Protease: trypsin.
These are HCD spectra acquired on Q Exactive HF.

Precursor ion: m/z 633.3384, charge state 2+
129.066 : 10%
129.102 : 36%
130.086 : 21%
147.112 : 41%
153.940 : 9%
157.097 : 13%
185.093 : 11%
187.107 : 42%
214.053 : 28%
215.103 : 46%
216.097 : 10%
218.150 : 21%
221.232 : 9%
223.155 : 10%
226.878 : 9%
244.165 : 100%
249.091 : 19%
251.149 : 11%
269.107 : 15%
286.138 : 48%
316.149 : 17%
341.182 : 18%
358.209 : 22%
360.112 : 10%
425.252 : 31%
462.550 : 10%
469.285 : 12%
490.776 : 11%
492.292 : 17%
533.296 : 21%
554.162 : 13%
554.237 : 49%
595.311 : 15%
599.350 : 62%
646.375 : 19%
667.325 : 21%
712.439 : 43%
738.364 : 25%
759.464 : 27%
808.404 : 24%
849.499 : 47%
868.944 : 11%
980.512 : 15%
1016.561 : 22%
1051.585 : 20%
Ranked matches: {"DVAMHIAAVNPK": 0.99}
PTMs: none; Formula: C55H92N16O16S; Error: +1.9 ppm; Backbone bonds with an ion: 9 of 11; Measured neutral mass: 1264.662 Da; Order taken from the database: D1-V2, A8-V9
Explained peaks: {"y1-H2O+": 129.102, "y1-NH3+": 130.086, "y1+": 147.112, "a2+": 187.107, "b2+": 215.103, "int(HI-CO)": 223.155, "y2+": 244.165, "int(HI)": 251.149, "int(MH)": 269.107, "b3+": 286.138, "y3-NH3+": 341.182, "y3+": 358.209, "y8++": 425.252, "y9++": 490.776, "b5+": 554.237, "y6+": 599.350, "b6+": 667.325, "y7+": 712.439, "b7+": 738.364, "y8+": 849.499, "y10+": 1051.585}